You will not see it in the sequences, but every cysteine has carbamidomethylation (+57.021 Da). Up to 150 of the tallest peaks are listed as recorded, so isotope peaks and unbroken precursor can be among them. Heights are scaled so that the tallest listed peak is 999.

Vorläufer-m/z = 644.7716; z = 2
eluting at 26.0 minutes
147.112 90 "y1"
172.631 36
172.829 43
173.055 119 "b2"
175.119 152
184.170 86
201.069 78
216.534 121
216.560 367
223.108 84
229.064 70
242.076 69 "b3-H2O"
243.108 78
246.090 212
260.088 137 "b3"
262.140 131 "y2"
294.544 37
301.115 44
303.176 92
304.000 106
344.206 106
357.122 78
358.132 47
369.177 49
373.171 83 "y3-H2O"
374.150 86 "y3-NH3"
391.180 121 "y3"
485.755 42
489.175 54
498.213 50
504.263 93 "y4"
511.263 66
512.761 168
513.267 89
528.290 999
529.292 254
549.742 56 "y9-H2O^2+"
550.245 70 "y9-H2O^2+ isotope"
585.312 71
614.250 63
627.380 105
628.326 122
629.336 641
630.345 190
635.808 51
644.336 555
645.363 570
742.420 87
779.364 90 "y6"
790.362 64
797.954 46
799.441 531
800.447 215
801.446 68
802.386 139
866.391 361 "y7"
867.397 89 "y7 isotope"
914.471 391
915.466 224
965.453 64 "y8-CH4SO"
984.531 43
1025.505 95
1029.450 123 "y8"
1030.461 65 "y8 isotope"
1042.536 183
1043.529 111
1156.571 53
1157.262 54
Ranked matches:
1. DGSYSM[Oxidation]QIEDK, 99%
PTMs: oxidation on M6
Formula: C52H81N13O23S
Monoisotopic mass: 1287.5289 Da
Explained intensity: 18%
Organism: Bos taurus
Neutral mass: 1287.529 Da
Order not shown by the fragments: D1-G2, M6-Q7
Probable second peptide in the scan: MNQDGLTPQQR (2+), giving 175.119 = y1, 246.090 = b2, 303.176 = y2, 489.175 = b4, 528.290 = y4, 629.336 = y5, 742.420 = y6, 799.441 = y7, 914.471 = y8, 1156.571 = y10

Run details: Organism of origin: Bos taurus. Tissue homogenised with beads, protein extracted and digested with the PreOmics iST kit; peptides in 3% acetonitrile/0.1% formic acid analysed by label-free nanoLC-MS/MS on an M-Class UPLC coupled to a Q Exactive HF-X; MaxQuant/Andromeda search. The sample: material: hypothalamic arcuate nucleus. The protease here was trypsin. Frag. method: HCD.